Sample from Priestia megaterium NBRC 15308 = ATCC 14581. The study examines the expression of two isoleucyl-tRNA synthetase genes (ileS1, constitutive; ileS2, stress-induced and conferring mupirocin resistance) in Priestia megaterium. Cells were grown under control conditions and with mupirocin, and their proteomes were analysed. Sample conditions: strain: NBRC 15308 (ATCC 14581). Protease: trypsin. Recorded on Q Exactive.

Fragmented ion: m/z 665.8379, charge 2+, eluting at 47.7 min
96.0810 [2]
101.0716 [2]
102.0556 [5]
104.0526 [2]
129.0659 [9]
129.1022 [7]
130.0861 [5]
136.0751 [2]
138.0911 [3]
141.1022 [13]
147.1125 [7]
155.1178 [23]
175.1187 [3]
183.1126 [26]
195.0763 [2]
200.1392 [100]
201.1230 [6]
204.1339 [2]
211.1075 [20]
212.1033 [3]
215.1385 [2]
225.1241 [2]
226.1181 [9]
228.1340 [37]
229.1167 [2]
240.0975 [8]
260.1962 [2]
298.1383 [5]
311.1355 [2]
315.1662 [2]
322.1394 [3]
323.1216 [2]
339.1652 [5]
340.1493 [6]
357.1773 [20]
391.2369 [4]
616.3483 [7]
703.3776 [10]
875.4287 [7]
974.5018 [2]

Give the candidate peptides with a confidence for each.
NIEVGDSPQMLK
ID confidence: 99%

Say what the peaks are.
101.07 -> imm. Q, 102.06 -> imm. E, 104.05 -> imm. M, 129.10 -> y1-H2O, 130.09 -> y1-NH3, 147.11 -> y1, 200.14 -> a2, 201.12 -> internal EV-CO, 211.11 -> b2-NH3, 226.12 -> internal PQ, 228.13 -> b2, 229.12 -> internal EV, 260.20 -> y2, 339.17 -> b3-H2O, 340.15 -> b3-NH3, 357.18 -> b3, 391.24 -> y3, 616.35 -> y5, 703.38 -> y6, 875.43 -> y8, 974.50 -> y9

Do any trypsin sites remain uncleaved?
It has none.

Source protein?
B3/4 domain protein (BG04_2730, A0A0B6ATV6), residues 25 to 36.

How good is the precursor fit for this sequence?
Calculated m/z 665.8372 implies an error of +1.0 ppm.